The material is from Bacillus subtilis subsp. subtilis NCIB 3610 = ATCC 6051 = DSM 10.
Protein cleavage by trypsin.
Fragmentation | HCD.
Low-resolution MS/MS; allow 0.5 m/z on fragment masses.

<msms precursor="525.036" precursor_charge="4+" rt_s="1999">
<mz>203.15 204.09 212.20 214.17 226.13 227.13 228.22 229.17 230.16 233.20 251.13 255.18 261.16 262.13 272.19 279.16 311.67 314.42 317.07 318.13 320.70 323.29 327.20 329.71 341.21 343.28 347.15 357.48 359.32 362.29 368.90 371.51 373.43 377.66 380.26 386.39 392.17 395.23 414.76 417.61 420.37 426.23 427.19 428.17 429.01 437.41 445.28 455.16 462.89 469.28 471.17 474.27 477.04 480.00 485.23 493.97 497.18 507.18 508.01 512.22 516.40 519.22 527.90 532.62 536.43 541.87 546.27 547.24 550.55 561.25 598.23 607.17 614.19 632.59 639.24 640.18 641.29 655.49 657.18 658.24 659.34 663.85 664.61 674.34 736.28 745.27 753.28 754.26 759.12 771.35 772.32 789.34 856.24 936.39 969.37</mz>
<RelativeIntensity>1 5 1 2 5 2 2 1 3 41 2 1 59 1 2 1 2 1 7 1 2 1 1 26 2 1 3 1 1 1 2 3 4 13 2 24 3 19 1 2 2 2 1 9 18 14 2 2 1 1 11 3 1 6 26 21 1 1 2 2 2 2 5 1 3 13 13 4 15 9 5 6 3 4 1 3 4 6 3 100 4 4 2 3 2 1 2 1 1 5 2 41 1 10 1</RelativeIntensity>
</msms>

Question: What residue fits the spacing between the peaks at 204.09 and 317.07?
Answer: The match is leucine or isoleucine (L/I): gap 112.98, residue mass 113.08.

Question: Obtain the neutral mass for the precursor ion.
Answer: In daltons, 2096.115, from (m/z − 1.00728) × 4.

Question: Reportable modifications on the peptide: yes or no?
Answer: Negative.

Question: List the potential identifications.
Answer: {"QLHENHNILLNPQTQLGK": "99%"}

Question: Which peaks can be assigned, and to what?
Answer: y2 at 204.09 | y3 at 317.07 | y5 at 546.27 | y6 at 674.34 | y7 at 771.35 | y7^2 at 386.39 | b7^2 at 437.41 | b8^2 at 493.97 | b9^2 at 550.55 | b11^2 at 663.85 | y4-NH3 or b7-H2O^2 at 428.17 | y5 iso1 at 547.24 | y7 iso1 at 772.32

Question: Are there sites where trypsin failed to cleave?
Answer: None.

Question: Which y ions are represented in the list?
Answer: y2, y3, y5, y6 and y7.

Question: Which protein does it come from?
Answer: Kanosamine-6-phosphate phosphatase (ntdB, O07565), residues 130 to 147.

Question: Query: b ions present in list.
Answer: b7, b8, b9 and b11.